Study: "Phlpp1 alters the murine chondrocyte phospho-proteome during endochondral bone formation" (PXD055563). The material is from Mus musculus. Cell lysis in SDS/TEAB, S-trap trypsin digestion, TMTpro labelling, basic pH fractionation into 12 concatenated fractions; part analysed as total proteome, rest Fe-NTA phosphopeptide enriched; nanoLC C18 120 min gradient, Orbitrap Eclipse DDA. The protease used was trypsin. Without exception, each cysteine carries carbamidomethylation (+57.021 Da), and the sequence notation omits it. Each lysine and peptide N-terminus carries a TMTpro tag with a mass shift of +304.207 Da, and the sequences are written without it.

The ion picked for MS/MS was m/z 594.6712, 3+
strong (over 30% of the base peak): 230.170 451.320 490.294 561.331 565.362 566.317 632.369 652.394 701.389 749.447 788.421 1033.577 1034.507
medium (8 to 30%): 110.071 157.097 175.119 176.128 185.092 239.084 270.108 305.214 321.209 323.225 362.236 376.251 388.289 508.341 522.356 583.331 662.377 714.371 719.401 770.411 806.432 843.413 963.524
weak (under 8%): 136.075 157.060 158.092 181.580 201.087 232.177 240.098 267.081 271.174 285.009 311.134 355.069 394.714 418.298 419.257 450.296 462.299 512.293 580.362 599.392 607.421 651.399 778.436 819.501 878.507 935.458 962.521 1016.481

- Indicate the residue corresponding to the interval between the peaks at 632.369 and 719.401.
  The spacing of 87.032 matches serine (S), whose residue mass is 87.032.

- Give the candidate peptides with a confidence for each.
  GGAAASSVGAPSGGK
Confidence: 99%

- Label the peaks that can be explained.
  157.097 → int(VG)
185.092 → int(PS)
305.214 → cleaved tag
362.236 → b1
419.257 → b2
451.320 → y1
462.299 → a3
490.294 → b3
508.341 → y2
561.331 → b4
565.362 → y3
632.369 → b5
652.394 → y4
701.389 → b6-H2O
719.401 → b6
749.447 → y5
778.436 → a7
788.421 → b7-H2O
806.432 → b7
962.521 → b9

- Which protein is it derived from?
  Atrophin-1 (Atn1, O35126), residues 239 to 253.

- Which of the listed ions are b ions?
  b1, b2, b3, b4, b5, b6, b7 and b9.

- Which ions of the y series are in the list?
  y1, y2, y3, y4 and y5.

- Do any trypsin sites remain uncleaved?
  No site was missed.